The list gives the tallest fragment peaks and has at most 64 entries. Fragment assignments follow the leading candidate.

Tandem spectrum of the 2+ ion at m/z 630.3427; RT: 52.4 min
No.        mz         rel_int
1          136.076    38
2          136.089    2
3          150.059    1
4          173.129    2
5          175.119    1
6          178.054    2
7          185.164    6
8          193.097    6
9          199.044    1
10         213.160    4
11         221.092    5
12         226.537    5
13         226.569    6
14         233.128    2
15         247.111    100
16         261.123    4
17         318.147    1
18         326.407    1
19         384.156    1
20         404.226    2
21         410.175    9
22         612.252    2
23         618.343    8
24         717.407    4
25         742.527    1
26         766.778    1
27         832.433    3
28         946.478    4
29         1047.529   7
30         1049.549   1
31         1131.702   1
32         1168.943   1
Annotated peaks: 175.119 y1 | 618.343 y6 | 717.407 y7 | 832.433 y8 | 946.478 y9 | 1047.529 y10 | 213.160 b2 | 185.164 a2
Ranked matches:
  VLTNDVGMGVVR (very high)
Molecular formula: C53H94N16O17S
Theoretical neutral mass: 1258.6704 Da
Error: +0.4 ppm
Intensity explained: 16%
Cleavages seen: 6 of 11
Order taken from the database: V1-L2, G7-V11

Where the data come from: The sample: organism: Fervidobacterium sp; strain: DSM 21710; genome: CP126500. Enzymatic digestion was performed using trypsin. MS/MS acquired on Orbitrap Exploris 480.